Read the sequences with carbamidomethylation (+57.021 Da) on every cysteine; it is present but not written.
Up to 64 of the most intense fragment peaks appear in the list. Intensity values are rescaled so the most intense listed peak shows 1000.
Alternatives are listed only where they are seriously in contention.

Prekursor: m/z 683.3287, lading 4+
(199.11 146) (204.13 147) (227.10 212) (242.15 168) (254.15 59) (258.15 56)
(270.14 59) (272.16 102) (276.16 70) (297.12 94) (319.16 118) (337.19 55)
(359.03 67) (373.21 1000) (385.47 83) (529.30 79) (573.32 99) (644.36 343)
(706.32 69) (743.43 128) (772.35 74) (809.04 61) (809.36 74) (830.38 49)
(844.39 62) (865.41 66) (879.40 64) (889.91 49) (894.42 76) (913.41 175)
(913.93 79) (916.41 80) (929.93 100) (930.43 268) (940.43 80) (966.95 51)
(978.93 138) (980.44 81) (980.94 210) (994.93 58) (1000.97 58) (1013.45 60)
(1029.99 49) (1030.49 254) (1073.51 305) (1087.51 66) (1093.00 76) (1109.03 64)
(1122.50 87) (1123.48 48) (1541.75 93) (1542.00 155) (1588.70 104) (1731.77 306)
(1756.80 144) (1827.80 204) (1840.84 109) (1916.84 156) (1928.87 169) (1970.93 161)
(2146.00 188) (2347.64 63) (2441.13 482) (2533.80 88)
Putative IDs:
#1 SALQNASSIASLMLTTECAVASIPEK, carrying a calcium ion in place of two protons (+37.947 Da) at an undetermined site 90%
From protein: Chaperonin GroEL (groL, A0A0B7GQ81); Position in protein: 502-527; Observed mass: 2729.286 Da
Interpreted peaks: PE-CO internal at 199.11 | PE internal at 227.10 | LQ internal at 242.15 | b3-H2O at 254.15 | y2-H2O at 258.15 | b3 at 272.16 | y2 at 276.16 | y3 at 373.21 | y5 at 573.32 | y6 at 644.36 | y7 at 743.43 | y16^2 at 894.42 | y17^2 at 929.93 | y19^2 at 1029.99 | y20^2 at 1073.51 | y21^2 at 1109.03 | y10-H2O at 1123.48 | b17 at 1756.80 | y17-H2O at 1840.84 | b18 at 1916.84 | y20 at 2146.00 | y23-H2O at 2441.13

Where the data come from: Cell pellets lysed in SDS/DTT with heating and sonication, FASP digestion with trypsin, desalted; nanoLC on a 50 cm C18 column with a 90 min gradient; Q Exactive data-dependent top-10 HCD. Experimental condition: organism: Treponema phagedenis; material: cell pellet. For digestion, trypsin was used. What were the spectra measured on? Q Exactive.